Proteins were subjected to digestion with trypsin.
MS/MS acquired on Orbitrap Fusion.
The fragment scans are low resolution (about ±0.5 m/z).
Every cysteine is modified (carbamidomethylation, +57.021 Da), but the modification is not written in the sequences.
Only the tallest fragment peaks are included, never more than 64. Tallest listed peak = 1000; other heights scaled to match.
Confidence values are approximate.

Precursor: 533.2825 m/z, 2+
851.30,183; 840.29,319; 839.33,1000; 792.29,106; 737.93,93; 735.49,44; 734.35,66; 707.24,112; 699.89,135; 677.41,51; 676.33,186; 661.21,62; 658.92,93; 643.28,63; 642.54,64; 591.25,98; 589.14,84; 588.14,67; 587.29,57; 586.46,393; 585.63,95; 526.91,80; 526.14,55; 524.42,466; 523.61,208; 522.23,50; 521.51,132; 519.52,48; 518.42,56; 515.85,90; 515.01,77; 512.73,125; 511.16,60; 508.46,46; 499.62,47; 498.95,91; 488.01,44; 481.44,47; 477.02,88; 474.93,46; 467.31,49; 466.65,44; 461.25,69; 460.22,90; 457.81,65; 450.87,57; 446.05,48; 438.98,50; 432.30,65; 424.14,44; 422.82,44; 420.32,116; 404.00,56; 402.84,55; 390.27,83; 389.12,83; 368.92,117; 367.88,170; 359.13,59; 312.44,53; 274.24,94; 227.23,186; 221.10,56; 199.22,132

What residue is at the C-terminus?
Arginine, symbol R.

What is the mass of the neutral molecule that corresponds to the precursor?
From (m/z − 1.00728) × 2 we get 1064.550 Da.

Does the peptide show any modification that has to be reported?
No reportable modification.

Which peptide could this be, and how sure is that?
* ILYSEADVR - 99%

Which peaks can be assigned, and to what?
y7 839.33
p-H2O^2+ 524.42
y7 13C 840.29
b2 227.23
y6 676.33
a2 199.22
y7^2+ 420.32
b7 792.29
y2 274.24
y4 460.22
y8^2+ or b4 477.02
y5 589.14
b3 390.27
y3 389.12

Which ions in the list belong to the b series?
b2, b3 and b7.

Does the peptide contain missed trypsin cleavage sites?
There are none.

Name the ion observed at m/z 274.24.
The ion y2 accounts for m/z 274.24: the last 2 residues (VR), charge 1+.